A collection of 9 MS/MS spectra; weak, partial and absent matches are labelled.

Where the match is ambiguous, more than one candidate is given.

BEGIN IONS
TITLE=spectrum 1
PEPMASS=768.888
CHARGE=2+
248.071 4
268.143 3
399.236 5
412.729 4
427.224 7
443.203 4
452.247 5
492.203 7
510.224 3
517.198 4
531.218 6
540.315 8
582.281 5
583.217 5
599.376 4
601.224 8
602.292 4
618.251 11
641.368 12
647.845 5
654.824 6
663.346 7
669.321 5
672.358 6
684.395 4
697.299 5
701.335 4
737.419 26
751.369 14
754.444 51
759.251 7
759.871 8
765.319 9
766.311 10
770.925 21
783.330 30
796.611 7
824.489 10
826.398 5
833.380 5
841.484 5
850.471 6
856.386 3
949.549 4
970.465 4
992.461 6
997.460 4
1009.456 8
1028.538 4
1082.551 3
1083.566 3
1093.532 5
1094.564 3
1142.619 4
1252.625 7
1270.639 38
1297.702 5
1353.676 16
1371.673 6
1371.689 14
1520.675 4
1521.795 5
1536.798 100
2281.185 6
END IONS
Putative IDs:
1) AIGNALK(hib)SWNETF | 0.90
Bond coverage: 7 of 12 | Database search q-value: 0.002 | Protein's organism: Mus musculus
Ions assigned:
  399.236 a5
  412.729 b8-NH3 2+
  427.224 b5
  492.203 y4-H2O
  510.224 y4
  531.218 int. WNET
  540.315 b6
  602.292 int. K(hib)SWN
  737.419 b7-NH3
  754.444 b7
  765.319 y6-H2O
  766.311 y6-NH3
  783.330 y6
  841.484 b8
  997.460 y7
  1093.532 y8-NH3
  1252.625 b11-H2O
  1270.639 b11
  1353.676 b12-H2O
  1371.689 b12

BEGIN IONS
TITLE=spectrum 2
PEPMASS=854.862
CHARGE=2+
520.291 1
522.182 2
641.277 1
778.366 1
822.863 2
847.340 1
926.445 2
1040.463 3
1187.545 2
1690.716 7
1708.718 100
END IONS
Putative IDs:
1) M(ox)TGSEFDFEEMK(hib)R | 0.40
Ions assigned:
  520.291 y3
  522.182 b5
  778.366 y5
  1040.463 y7
  1187.545 y8

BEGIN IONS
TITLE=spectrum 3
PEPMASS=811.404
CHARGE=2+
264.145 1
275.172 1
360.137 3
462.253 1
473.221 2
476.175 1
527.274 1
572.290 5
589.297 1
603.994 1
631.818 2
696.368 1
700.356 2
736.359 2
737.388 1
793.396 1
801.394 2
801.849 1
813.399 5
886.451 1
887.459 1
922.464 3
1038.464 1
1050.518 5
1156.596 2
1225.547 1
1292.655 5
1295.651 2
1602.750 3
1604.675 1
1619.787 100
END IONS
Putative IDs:
1) TEEIVQK(cm)FQEGAGK | 0.75
Ions assigned:
  275.172 y3
  360.137 b3
  473.221 b4
  572.290 b5
  589.297 y6
  696.368 y12 2+
  700.356 b6
  736.359 y7
  886.451 b7
  887.459 b7 iso1
  922.464 y8
  1050.518 y9

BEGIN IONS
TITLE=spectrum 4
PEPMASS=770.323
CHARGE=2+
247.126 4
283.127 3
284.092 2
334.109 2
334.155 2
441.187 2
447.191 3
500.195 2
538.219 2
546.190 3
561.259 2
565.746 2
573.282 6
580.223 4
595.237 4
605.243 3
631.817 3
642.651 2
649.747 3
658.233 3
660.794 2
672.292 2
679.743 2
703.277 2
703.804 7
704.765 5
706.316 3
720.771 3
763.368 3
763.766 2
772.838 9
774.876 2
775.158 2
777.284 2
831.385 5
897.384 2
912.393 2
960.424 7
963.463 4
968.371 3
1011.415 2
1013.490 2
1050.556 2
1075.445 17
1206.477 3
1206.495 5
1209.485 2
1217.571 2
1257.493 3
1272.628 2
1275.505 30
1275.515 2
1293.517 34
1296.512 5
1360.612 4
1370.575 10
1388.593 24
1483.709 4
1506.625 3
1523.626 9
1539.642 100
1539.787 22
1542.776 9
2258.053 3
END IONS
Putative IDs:
1) DKK(hib)DEEEDMSLD | 0.80
2) DK(hib)KDEEEDMSLD | 0.05
Ions assigned for the first candidate:
  247.126 y2
  334.155 y3
  447.191 y4-H2O
  538.219 b8 2+
  573.282 b4
  580.223 y5
  595.237 b9-NH3 2+
  703.804 b11 2+
  831.385 b6
  960.424 b7
  1075.445 b8
  1206.477 b9
  1275.505 b10-H2O
  1293.517 b10
  1296.512 y10
  1388.593 b11-H2O

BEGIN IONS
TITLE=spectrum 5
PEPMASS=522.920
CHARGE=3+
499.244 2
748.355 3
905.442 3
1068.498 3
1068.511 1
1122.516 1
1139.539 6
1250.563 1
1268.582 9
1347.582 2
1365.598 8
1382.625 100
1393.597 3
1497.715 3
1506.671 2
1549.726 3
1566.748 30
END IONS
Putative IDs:
1) AINEAYK(hib)EDYHK | 0.85
Bond coverage: 6 of 11 | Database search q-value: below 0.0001
Ions assigned:
  499.244 b5
  748.355 y11 2+
  905.442 y6
  1068.498 y7
  1122.516 y8-NH3
  1139.539 y8
  1250.563 y9-H2O
  1268.582 y9
  1365.598 y10-NH3
  1382.625 y10
  1566.748 precursor

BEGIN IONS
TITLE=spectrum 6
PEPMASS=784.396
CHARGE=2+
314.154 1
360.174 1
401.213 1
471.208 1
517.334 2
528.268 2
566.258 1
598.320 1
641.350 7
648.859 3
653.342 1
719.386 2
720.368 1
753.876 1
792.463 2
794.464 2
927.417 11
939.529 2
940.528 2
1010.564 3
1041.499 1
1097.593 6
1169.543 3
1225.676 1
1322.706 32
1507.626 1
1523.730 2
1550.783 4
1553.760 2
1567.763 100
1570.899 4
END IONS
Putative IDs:
1) MNPQSAFFQGK(lac)LK | 0.65
2) MNPQSAFFQGKLK(lac) | 0.05
Ions assigned for the first candidate:
  471.208 b4
  517.334 y4
  653.342 y11-NH3 2+
  792.463 y6
  939.529 y7
  1010.564 y8
  1097.593 y9
  1225.676 y10
  1322.706 y11

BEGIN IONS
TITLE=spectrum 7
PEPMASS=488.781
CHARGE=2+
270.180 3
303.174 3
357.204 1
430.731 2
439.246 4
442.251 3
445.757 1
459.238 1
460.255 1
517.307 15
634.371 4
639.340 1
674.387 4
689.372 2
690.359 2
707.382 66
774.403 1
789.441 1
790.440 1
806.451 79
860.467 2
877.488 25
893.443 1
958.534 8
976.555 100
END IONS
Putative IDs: unidentified

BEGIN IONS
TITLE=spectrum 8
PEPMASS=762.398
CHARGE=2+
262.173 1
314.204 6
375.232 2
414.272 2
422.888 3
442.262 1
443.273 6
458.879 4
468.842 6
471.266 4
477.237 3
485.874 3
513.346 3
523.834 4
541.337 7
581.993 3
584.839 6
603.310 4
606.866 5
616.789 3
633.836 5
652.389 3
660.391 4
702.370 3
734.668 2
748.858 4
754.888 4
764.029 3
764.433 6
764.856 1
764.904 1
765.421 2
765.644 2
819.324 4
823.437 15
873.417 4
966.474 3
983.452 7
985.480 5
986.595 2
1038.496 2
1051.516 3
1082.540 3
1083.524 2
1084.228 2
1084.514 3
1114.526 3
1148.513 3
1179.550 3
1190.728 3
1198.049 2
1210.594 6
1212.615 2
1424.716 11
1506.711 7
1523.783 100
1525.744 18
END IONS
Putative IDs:
1) VK(hib)QVC(cam)GDYLLSR | 0.90
Bond coverage: 7 of 11 | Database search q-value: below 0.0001 | Protein's organism: Mus musculus
Ions assigned:
  314.204 b2
  375.232 y3
  414.272 a3
  442.262 b3
  541.337 b4
  823.437 y7
  873.417 b7
  983.452 y8
  1082.540 y9
  1210.594 y10
  1424.716 y11
  1523.783 precursor

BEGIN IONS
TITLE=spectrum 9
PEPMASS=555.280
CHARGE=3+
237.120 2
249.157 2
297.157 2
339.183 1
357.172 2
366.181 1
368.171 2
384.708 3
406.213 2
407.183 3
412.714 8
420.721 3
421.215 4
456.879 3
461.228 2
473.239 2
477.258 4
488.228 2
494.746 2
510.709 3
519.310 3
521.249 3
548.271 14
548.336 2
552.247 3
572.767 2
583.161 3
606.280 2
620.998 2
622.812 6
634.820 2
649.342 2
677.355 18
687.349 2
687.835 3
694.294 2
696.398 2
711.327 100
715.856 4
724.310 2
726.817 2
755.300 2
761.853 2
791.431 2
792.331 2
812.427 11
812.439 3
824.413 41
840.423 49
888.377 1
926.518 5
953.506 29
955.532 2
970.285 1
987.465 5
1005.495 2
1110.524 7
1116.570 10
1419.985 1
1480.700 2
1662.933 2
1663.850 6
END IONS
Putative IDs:
1) KSGK(lac)GFYIYQEGSK | 0.40
2) K(lac)SGKGFYIYQEGSK | 0.35
Ions assigned for the first candidate:
  339.183 b6 2+
  412.714 y7 2+
  420.721 b7 2+
  477.258 b8 2+
  548.271 y5
  622.812 b10 2+
  677.355 b6
  687.349 b11 2+
  687.835 y11-NH3 2+
  694.294 y6-NH3
  711.327 y6
  715.856 b12 2+
  812.427 a7
  824.413 y7
  840.423 b7
  953.506 b8
  987.465 y8
  1116.570 b9

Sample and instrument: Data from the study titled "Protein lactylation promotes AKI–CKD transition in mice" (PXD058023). The sample analysed here came from Mus musculus. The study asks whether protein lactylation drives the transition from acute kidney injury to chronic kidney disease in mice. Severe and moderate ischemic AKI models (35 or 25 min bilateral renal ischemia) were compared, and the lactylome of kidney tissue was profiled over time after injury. Enzyme: trypsin. Data acquired on timsTOF Pro. The peak lists were processed by MaxQuant, which moves fragments of known charge to their 1+ m/z.